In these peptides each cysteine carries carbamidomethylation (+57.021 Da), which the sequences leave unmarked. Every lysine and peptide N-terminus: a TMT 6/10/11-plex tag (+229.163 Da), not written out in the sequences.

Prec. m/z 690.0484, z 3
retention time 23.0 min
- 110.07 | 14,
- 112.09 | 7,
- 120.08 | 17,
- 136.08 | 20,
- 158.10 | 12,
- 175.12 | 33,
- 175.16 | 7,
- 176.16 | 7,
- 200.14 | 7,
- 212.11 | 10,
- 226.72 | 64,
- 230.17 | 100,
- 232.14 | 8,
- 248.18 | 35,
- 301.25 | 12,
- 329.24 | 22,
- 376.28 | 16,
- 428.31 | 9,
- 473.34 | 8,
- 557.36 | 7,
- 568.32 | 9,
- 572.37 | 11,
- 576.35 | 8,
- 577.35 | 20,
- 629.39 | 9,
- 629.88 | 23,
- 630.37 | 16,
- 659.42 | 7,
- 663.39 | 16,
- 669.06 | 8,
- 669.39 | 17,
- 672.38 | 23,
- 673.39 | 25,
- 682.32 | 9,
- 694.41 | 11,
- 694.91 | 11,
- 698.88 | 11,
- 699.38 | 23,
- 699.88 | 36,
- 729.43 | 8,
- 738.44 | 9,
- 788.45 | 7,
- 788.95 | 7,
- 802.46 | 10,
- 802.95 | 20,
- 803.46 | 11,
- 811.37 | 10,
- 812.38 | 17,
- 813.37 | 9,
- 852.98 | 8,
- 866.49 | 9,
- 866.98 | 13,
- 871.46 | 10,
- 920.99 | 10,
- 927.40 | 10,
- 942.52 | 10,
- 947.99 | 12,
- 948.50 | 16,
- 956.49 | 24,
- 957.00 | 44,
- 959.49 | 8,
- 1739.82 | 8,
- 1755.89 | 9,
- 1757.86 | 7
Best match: VVEDLKDESEQYR - confident
Modifications: only the fixed ones
Molecular formula: C84[13C]8H148N20[15N]2O31
Error: +16.6 ppm
Intensity explained: 28%
Bonds covered: 7 of 12
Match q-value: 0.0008
Measured neutral mass: 2067.123 Da
What each peak is:
112.09  imm(R-NH3)
136.08  imm(Y)
158.10  y1-NH3
175.12  y1
230.17  cleaved tag
301.25  a1
329.24  b1
428.31  b2
557.36  b3
629.39  b7++
672.38  b4
682.32  y5
698.88  y9++
811.37  y6

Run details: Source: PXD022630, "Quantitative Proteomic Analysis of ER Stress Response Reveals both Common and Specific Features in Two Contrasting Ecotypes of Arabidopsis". The specimen is from Arabidopsis thaliana. Digested with trypsin. Data were collected with HCD fragmentation on Q Exactive.